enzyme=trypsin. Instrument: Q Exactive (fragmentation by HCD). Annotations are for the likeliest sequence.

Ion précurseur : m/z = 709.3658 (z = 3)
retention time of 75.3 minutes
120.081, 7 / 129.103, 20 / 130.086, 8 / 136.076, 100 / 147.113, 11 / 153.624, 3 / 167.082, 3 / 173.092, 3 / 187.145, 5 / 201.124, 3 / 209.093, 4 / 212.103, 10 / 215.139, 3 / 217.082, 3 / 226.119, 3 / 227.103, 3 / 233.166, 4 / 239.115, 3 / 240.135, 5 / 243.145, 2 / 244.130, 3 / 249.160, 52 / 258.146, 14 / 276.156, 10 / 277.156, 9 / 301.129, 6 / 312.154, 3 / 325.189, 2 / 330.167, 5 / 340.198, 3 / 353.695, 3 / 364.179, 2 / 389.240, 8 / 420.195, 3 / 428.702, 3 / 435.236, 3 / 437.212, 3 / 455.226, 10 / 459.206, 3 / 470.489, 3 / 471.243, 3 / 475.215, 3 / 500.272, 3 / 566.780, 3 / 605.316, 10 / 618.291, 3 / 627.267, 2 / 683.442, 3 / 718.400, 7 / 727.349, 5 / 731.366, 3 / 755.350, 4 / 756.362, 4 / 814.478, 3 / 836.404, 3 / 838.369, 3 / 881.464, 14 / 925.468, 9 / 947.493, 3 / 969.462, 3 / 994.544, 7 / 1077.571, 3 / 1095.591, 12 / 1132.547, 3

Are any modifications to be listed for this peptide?
No, none.

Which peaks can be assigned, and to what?
147.113 -> y1, 276.156 -> y2, 389.240 -> y3, 605.316 -> y5, 718.400 -> y6, 881.464 -> y7, 994.544 -> y8, 1095.591 -> y9, 925.468 -> y15++, 277.156 -> b2, 1132.547 -> b9, 566.780 -> b9++, 129.103 -> y1-H2O, 130.086 -> y1-NH3, 258.146 -> y2-H2O, 500.272 -> y4-H2O, 249.160 -> a2, 187.145 -> int. TL-CO, 201.124 -> int. IS, 212.103 -> int. PN, 215.139 -> int. TL, 217.082 -> int. SE, 239.115 -> int. HT, 243.145 -> int. NK, 244.130 -> int. KD, 301.129 -> int. YH, 312.154 -> int. ISE-H2O, 330.167 -> int. ISE, 340.198 -> int. PNK, 455.226 -> int. PNKD, 618.291 -> int. PNKDY, 755.350 -> int. PNKDYH, 136.076 -> immonium Y

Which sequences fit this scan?
1) LYPNKDYHTLYISEIEK: 0.99

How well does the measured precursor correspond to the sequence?
Expected m/z 709.3650; deviation +1.1 ppm.

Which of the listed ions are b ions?
b2 and b9.

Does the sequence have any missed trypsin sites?
1 altogether: after K5.